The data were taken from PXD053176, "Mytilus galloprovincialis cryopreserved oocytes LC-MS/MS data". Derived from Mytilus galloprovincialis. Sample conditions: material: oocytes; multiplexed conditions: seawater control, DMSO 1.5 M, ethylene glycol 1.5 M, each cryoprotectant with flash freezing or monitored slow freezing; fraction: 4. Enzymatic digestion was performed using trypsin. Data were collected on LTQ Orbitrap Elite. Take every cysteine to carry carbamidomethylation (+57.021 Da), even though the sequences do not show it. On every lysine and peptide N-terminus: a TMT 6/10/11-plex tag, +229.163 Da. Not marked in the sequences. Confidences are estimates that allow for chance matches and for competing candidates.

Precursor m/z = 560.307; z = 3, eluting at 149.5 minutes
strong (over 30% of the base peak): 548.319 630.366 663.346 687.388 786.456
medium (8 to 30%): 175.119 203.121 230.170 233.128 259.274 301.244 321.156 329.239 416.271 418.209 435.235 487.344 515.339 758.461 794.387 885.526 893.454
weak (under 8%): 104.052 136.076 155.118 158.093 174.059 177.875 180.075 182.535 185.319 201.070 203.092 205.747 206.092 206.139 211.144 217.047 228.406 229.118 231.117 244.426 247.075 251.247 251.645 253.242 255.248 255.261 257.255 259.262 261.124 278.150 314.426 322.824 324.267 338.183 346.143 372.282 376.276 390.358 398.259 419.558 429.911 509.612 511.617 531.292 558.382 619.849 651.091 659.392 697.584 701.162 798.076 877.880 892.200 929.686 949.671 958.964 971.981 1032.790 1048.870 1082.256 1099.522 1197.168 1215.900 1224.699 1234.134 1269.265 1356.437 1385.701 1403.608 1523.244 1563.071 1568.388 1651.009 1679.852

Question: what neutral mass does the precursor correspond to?
In daltons, 1677.899, from (m/z − 1.00728) × 3.

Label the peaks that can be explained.
175.119: y1+ +R
338.183: y2+ +Y
435.235: y3+ +P
548.319: y4+ +L
663.346: y5+ +D
794.387: y6+ +M
893.454: y7+ +V
329.239: b1+ +V
416.271: b2+ +S
515.339: b3+ +V
630.366: b4+ +D
687.388: b5+ +G
786.456: b6+ +V
885.526: b7+ +V
158.093: y1-NH3+
321.156: y2-NH3+
418.209: y3-NH3+
531.292: y4-NH3+
398.259: b2-H2O+
301.244: a1+
487.344: a3+
659.392: a5+
758.461: a6+
203.121: int(VM-CO)
211.144: int(LP)
229.118: int(DL)
231.117: int(VM)
233.128: int(PY-CO)
247.075: int(MD)
261.124: int(PY)
346.143: int(VMD)
104.052: immonium M
136.076: immonium Y
230.170: whole tag

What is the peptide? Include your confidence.
VSVDGVVMDLPYR (0.99)

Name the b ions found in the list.
b1, b2, b3, b4, b5, b6 and b7.

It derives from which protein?
VWFD domain-containing protein (MGAL_10B092382A, A0A8B6HNF8), residues 2663 to 2675; the same sequence is also encoded elsewhere (other genes: 2).